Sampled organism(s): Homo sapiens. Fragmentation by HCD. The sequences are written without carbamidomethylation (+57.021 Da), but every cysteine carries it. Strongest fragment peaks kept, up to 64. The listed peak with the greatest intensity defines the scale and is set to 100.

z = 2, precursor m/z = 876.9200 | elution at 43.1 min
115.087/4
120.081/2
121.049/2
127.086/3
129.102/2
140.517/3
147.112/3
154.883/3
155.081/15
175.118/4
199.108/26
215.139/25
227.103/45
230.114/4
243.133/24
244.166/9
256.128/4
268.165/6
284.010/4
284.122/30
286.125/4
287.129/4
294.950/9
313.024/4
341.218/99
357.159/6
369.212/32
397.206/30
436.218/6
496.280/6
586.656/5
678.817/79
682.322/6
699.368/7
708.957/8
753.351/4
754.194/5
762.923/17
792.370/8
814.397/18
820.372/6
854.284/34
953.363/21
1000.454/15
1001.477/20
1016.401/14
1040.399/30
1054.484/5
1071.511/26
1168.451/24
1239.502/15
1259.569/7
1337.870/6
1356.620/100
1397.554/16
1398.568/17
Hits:
  LGPEPGMAWDETQPPK	secure, 99%
Mods: none; Formula: C78H117N19O25S; Share of listed intensity explained: 61%; Protein match: Protein STPG3 (STPG3, Q8N7X2); Protein's organism: Homo sapiens; Precursor neutral mass: 1751.825 Da
Peak annotations: internal GP-CO (127.086), y1-H2O (129.102), y1 (147.112), internal GP (155.081), internal PE-CO (199.108), internal PE (227.103), internal TQ (230.114), y2 (244.166), b3 (268.165), internal GPE (284.122), y3 (341.218), internal PGMA (357.159), a4 (369.212), b4 (397.206), y12++ (678.817), b7 (682.322), y6 (699.368), b8 (753.351), y7 (814.397), y15++ (820.372), y9 (1071.511), y11 (1259.569), y12 (1356.620)